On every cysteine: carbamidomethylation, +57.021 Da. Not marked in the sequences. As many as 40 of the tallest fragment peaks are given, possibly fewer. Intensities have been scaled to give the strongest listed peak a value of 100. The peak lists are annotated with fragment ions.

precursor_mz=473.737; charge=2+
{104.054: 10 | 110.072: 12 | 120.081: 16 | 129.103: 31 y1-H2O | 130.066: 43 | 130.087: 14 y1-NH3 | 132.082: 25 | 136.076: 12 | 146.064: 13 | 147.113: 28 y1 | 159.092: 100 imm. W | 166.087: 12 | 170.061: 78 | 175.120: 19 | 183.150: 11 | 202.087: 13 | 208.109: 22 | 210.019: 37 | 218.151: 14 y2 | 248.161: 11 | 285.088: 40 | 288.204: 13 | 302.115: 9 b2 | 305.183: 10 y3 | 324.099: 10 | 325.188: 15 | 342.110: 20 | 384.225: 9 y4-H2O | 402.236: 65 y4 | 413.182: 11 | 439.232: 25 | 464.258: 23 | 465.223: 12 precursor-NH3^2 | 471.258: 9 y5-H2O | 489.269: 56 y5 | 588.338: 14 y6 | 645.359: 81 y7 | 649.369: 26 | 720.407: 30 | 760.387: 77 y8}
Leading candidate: WDGVSPSAK
Reliability: firm
Modified residues: none | Formula: C42H63N11O14 | Theoretical neutral mass: 945.4556 Da | Share of listed intensity explained: 49% | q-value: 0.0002

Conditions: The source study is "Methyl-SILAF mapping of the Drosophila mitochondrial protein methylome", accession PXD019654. The sample was prepared from Drosophila melanogaster. Protease used: trypsin. Fragmentation by HCD.